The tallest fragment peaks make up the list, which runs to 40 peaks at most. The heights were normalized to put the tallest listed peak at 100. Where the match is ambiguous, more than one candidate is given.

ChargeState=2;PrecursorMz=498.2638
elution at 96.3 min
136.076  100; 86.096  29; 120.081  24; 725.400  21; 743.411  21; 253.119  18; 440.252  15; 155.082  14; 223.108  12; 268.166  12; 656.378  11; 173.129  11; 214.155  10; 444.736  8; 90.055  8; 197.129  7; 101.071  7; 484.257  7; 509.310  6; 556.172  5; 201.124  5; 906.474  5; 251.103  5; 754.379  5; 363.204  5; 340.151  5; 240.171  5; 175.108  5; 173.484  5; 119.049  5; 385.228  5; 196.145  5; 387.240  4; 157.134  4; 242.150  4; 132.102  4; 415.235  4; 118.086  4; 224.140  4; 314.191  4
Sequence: QLPGLFSYA (confidence 99%)
Modifications: none | Calculated mass: 994.5124 Da | Error: +0.7 ppm | Explained intensity: 74% | Backbone bonds with an ion: 5 of 8 | Protein match: Mitochondrial carrier homolog 2 (MTCH2, Q9Y6C9) | Protein positions: 50-58 | Protein's organism: Homo sapiens | Observed mass: 994.513 Da | Order taken from the database: Q1-L2, P3-L5
Peak annotations:
136.076  100 imm(Y); 86.096  29 imm(L/I); 120.081  24 imm(F); 725.400  21 b7-H2O+; 743.411  21 b7+; 253.119  18 y2+; 440.252  15 ?; 155.082  14 internal PG; 223.108  12 internal SY-CO; 268.166  12 internal LPG; 656.378  11 b6+; 173.129  11 ?; 214.155  10 a2+; 444.736  8 ?; 90.055  8 y1+; 197.129  7 ?; 101.071  7 a1+; 484.257  7 ?; 509.310  6 b5+; 556.172  5 ?; 201.124  5 ?; 906.474  5 b8+; 251.103  5 internal SY; 754.379  5 y7+; 363.204  5 ?; 340.151  5 y3+; 240.171  5 ?; 175.108  5 ?; 173.484  5 ?; 119.049  5 ?; 385.228  5 ?; 196.145  5 ?; 387.240  4 ?; 157.134  4 ?; 242.150  4 b2+; 132.102  4 ?; 415.235  4 internal PGLF; 118.086  4 ?; 224.140  4 b2-H2O+; 314.191  4 ?

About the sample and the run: Taxon: Homo sapiens. Experimental condition: run type: fraction series; strain: SK-N-MC expressing HLA-A*02:01; material: cells; health: Ewing sarcoma; treatment: interferon gamma; dose: 100 IU/mL; time: 24 h; extract: HLA class I peptides (bb7.2 immunoprecipitation); fraction: 1. Protease: none. The measurements used Orbitrap Fusion as the mass spectrometer and HCD for fragmentation.